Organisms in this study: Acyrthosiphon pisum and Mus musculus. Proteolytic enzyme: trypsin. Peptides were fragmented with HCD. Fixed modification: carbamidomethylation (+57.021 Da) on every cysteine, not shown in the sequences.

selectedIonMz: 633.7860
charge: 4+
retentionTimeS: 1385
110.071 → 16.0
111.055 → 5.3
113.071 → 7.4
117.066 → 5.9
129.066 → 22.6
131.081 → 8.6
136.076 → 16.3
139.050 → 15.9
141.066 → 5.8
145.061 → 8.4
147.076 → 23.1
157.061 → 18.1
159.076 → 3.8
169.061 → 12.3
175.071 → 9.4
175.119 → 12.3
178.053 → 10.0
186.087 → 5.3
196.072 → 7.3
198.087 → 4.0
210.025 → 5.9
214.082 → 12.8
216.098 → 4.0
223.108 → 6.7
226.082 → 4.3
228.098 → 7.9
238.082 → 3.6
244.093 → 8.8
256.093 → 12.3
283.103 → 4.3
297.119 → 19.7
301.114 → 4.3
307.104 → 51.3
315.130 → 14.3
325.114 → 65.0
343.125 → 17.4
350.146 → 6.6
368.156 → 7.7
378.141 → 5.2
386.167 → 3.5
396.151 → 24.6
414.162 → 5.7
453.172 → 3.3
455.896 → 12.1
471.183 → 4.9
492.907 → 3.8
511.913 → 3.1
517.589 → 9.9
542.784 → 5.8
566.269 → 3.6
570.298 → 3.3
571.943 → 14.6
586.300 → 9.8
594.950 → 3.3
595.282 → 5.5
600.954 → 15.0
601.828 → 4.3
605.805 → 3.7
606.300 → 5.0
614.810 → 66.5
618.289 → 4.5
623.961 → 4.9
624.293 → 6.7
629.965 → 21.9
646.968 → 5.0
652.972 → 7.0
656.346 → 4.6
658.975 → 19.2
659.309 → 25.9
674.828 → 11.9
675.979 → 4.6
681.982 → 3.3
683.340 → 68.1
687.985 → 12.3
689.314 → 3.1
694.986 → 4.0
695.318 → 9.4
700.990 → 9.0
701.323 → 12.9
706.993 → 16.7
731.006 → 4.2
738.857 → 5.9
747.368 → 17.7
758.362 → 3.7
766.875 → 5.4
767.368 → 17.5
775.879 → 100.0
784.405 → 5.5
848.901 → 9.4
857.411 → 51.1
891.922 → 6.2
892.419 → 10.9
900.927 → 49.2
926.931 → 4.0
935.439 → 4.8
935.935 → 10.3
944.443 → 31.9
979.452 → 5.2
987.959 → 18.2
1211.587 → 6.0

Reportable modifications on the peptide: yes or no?
Yes, it is modified: cyclisation to pyroglutamate on the N-terminus.

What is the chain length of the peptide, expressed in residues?
26 residues.

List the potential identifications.
[Gln->pyro-Glu]-QGSSAGSSSSYGQHGSGSRQSLGHSR, very high, 99%

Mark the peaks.
- y1 +R, 175.119
- y6, 656.346
- y7 +Q, 784.405
- y10++ +GSR, 542.784
- y11++ +S, 586.300
- y12++ +G, 614.810
- y13++ +H, 683.340
- y13+++, 455.896
- y14++ +Q, 747.368
- y15++ +G, 775.879
- y15+++, 517.589
- y16++ +Y, 857.411
- y16+++, 571.943
- y17++ +S, 900.927
- y17+++, 600.954
- y18++ +S, 944.443
- y18+++, 629.965
- y19++ +S, 987.959
- y19+++, 658.975
- y20+++ +S, 687.985
- y21+++ +G, 706.993
- b2 +[Gln->pyro-Glu]-QG, 169.061
- b3 +S, 256.093
- b4 +S, 343.125
- b5 +A, 414.162
- b6 +G, 471.183
- y12-NH3, 1211.587
- y12-H2O++, 605.805
- y12-NH3++, 606.300
- y13-NH3++, 674.828
- y14-NH3++, 738.857
- y15-H2O++, 766.875
- y16-NH3++, 848.901
- y17-H2O++, 891.922
- y17-NH3++, 892.419
- y18-H2O++, 935.439
- y18-NH3++, 935.935
- y19-NH3++, 979.452
- b3-H2O, 238.082
- b4-H2O, 325.114
- b5-H2O, 396.151
- b6-H2O, 453.172
- a2, 141.066
- a3, 228.098
- a4, 315.130
- a5, 386.167
- int GS-CO, 117.066
- int AG, 129.066
- int SA-CO, 131.081
- int GS, 145.061
- int SS-CO, 147.076
- int SS-H2O, 157.061
- int SA, 159.076
- int SS, 175.071
- int GQ, 186.087
- int QS-H2O, 198.087
- int QS, 216.098
- imm. H, 110.071
- imm. Y, 136.076
- y19+++ isotope, 659.309